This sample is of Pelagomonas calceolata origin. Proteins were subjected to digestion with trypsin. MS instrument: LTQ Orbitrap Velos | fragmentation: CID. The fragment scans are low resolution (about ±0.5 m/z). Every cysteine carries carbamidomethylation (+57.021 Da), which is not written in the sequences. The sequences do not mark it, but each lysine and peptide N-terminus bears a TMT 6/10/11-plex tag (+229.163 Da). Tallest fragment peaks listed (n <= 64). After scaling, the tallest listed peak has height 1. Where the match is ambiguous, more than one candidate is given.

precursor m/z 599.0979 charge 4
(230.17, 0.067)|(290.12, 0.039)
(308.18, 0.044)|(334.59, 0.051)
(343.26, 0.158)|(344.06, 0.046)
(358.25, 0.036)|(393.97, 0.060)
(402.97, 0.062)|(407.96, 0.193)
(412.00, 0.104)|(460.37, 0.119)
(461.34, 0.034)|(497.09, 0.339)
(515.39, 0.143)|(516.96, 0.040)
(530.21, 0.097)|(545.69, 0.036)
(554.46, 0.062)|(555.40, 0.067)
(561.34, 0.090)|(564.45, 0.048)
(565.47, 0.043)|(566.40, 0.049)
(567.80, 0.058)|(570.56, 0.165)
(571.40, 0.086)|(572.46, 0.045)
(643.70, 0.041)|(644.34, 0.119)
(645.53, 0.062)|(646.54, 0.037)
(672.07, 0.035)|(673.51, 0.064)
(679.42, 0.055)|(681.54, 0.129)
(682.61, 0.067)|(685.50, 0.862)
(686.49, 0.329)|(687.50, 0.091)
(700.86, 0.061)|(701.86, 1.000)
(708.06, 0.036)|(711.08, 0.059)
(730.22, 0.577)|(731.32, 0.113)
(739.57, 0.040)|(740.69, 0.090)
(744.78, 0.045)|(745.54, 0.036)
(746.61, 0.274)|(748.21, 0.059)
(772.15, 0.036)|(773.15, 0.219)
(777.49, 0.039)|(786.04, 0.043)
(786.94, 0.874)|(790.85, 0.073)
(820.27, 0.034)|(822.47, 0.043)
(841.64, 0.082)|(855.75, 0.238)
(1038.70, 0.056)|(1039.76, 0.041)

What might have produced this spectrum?
QVKPFVEDGLHPQTIAR, probability 0.99

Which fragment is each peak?
701.86 b8 2+
786.94 b10 2+
685.50 y6
730.22 b9 2+
497.09 y9 2+
686.49 y6 isotope
407.96 b3 2+
570.56 b11 3+ or b6-H2O 2+
343.26 y6 2+
460.37 y4
644.34 b7 2+
412.00 y7 2+
530.21 b5 2+
740.69 b16 3+
554.46 y10 2+
822.47 y7
358.25 b1
461.34 y4 isotope

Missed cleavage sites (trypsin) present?
No.